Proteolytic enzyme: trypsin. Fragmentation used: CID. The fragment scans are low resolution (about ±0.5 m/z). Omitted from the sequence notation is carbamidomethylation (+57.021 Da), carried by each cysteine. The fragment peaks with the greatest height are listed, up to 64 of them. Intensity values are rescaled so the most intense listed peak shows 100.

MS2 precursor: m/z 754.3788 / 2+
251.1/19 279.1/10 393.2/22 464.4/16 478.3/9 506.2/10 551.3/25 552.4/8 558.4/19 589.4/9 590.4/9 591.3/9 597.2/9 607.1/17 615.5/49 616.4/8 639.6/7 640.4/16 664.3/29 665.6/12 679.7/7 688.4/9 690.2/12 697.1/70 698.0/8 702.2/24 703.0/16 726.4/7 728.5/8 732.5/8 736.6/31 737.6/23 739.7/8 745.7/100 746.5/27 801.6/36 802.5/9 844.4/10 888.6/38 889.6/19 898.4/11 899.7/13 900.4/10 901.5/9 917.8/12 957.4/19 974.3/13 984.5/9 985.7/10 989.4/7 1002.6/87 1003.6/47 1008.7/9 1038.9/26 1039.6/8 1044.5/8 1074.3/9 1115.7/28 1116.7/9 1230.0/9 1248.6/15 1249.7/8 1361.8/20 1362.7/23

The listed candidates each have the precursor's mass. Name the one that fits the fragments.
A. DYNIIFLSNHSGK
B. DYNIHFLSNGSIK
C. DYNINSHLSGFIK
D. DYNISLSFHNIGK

DYNINSHLSGFIK, labeled C.

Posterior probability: 0.99
Explained peaks:
* 251.1 = a2
* 279.1 = b2
* 393.2 = b3
* 464.4 = y4
* 478.3 = a4
* 506.2 = b4
* 551.3 = y5
* 552.4 = y5 M+1
* 558.4 = y10++
* 615.5 = y11++
* 664.3 = y6
* 697.1 = y12++
* 745.7 = p-H2O++
* 801.6 = y7
* 802.5 = y7 M+1
* 844.4 = b7
* 888.6 = y8
* 889.6 = y8 M+1
* 957.4 = b8
* 1002.6 = y9
* 1003.6 = y9 M+1
* 1044.5 = b9
* 1115.7 = y10
* 1116.7 = y10 M+1
* 1230.0 = y11
* 1248.6 = b11
* 1249.7 = b11 M+1
* 1361.8 = b12